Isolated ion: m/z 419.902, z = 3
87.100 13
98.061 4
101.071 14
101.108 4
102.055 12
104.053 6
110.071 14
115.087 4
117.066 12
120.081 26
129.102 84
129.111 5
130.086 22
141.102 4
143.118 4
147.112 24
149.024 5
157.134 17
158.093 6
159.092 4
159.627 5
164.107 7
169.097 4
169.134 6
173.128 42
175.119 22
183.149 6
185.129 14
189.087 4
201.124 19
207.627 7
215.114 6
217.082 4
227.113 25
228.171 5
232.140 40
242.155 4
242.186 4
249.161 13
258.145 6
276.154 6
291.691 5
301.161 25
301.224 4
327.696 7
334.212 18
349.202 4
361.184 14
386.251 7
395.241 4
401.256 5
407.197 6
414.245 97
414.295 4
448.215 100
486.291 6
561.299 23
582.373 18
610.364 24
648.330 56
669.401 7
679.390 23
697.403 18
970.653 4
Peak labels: 175.119 -> y1, 232.140 -> y2, 361.184 -> y3, 448.215 -> y4, 561.299 -> y5, 648.330 -> y6, 301.161 -> b2, 414.245 -> b3, 207.627 -> b3 2+, 610.364 -> b5, 697.403 -> b6, 349.202 -> b6 2+, 158.093 -> y1-NH3, 215.114 -> y2-NH3, 679.390 -> b6-H2O, 117.066 -> a1, 386.251 -> a3, 582.373 -> a5, 669.401 -> a6, 173.128 -> internal-SL-CO, 189.087 -> internal-SE-CO, 201.124 -> internal-SL, 217.082 -> internal-SE, 102.055 -> imm. E
Call: (cam)-SRLPVSLSEGR
Assignment confidence: likely

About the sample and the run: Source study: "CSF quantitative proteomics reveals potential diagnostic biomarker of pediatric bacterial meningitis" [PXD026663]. The sample comes from Homo sapiens. The sample: material: cerebrospinal fluid. Peptides were produced with trypsin as the protease. Run on Q Exactive. Fragment m/z values are singly charged equivalents where a charge could be assigned, and as recorded otherwise.